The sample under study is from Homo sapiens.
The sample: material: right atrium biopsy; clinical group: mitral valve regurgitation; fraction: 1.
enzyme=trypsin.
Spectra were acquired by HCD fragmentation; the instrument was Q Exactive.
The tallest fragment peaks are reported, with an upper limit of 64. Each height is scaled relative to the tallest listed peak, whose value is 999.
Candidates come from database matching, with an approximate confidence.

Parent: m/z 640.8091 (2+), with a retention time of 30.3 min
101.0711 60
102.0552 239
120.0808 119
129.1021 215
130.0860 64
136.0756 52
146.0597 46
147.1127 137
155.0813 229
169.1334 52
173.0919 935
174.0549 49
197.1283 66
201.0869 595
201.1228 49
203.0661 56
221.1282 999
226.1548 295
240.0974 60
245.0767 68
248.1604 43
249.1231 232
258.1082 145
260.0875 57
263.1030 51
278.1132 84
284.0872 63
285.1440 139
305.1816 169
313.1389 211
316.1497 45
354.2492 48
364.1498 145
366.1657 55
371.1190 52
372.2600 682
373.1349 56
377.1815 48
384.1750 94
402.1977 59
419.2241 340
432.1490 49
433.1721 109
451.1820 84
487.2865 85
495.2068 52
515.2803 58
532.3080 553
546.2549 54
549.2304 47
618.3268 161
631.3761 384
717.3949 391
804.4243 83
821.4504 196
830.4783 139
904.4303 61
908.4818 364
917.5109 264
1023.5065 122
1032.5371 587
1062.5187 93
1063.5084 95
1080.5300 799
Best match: AEGDSW(kyn)VLNGTK
Estimated confidence: high
Other contenders: none
PTMs: oxidation to kynurenine on W6
Mass error: -0.6 ppm
Backbone bonds with an ion: 10 of 11
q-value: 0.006
Organism: Homo sapiens
Order not fixed by the main ion series: A1-E2
Identified fragments: 102.0552 (Imm-E); 129.1021 (y1-H2O); 130.0860 (y1-NH3); 147.1127 (y1); 173.0919 (a2); 201.0869 (b2); 203.0661 (internal DS); 240.0974 (b3-H2O); 248.1604 (y2); 258.1082 (b3); 260.0875 (internal GDS); 278.1132 (internal SW(kyn)); 305.1816 (y3); 373.1349 (b4); 377.1815 (internal SW(kyn)V); 402.1977 (y4-NH3); 419.2241 (y4); 515.2803 (y5-NH3); 532.3080 (y5); 631.3761 (y6); 804.4243 (y7-NH3); 821.4504 (y7); 908.4818 (y8); 1023.5065 (y9); 1062.5187 (y10-H2O); 1063.5084 (y10-NH3); 1080.5300 (y10)